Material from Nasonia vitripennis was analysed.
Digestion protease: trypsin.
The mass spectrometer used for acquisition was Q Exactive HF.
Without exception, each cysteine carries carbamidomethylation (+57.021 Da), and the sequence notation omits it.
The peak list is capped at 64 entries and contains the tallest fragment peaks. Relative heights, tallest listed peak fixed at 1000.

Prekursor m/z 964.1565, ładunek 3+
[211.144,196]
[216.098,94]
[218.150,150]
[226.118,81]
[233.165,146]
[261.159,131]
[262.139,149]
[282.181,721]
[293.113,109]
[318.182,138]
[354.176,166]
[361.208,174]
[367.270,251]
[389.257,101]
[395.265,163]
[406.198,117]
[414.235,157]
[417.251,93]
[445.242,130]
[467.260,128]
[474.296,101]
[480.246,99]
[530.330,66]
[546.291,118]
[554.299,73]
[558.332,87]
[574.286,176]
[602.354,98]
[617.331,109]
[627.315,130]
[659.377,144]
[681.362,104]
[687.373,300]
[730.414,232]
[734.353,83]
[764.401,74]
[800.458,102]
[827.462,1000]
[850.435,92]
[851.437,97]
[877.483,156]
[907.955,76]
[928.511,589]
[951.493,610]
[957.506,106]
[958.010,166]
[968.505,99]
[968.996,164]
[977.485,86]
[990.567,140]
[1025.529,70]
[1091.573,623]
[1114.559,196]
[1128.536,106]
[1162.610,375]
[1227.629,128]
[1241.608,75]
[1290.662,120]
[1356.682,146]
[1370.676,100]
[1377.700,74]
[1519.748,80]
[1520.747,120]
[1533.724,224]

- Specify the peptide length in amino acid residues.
  The peptide is 26 residues long.

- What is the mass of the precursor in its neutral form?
  Take the m/z, subtract 1.00728, multiply what remains by 3, and you get 2889.448 Da.

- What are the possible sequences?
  {"LFGVELAFLSYEGSSQAYTPQQIVDK": 0.99}

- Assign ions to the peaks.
  216.098 -> internal-SQ | 226.118 -> internal-PQ | 233.165 -> a_2 | 261.159 -> b_2 | 262.139 -> y_2 | 293.113 -> internal-YE | 318.182 -> b_3 | 354.176 -> internal-PQQ | 361.208 -> y_3 | 389.257 -> a_4 | 414.235 -> y_7^2 | 417.251 -> b_4 | 467.260 -> internal-PQQI | 474.296 -> y_4 | 546.291 -> b_5 | 602.354 -> y_5 | 659.377 -> b_6 | 681.362 -> internal-PQQIVD | 730.414 -> b_7 | 827.462 -> y_7 | 877.483 -> b_8 | 928.511 -> y_8 | 990.567 -> b_9 | 1091.573 -> y_9 | 1162.610 -> y_10 | 1290.662 -> y_11 | 1377.700 -> y_12

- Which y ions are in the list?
  y2, y3, y4, y5, y7, y8, y9, y10, y11 and y12.

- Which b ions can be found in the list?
  b2, b3, b4, b5, b6, b7, b8 and b9.